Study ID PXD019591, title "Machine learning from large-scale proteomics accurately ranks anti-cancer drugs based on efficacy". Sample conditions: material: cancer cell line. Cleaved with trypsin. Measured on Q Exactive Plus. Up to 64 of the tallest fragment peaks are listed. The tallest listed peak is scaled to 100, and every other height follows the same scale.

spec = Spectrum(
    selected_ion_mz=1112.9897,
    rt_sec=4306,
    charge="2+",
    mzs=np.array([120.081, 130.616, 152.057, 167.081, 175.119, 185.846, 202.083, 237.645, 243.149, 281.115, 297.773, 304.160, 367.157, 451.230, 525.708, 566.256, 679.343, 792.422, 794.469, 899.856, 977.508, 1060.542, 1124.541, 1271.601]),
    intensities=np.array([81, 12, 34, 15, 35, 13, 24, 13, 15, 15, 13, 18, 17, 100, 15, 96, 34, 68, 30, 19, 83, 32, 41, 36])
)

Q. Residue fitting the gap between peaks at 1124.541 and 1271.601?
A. gap=147.060; residue=phenylalanine (F); residue mass=147.068

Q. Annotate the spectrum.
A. 175.119 y1 +R; 304.160 y2 +E; 451.230 y3 +F; 566.256 y4 +D; 679.343 y5 +L; 792.422 y6 +L; 977.508 y8 +GQ; 1124.541 y9 +M[Oxidation]; 1271.601 y10 +F; 202.083 b2 +SN; 1060.542 y9-CH4SO; 120.081 Imm-F

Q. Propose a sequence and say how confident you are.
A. SNIS[Phospho]PNFNFM[Oxidation]GQLLDFER (prob. 98%)

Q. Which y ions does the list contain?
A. y1, y2, y3, y4, y5, y6, y8, y9 and y10.

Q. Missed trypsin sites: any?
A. None.

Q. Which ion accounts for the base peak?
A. That's y3 at m/z 451.230, in other words the last 3 residues (FER), charge 1+.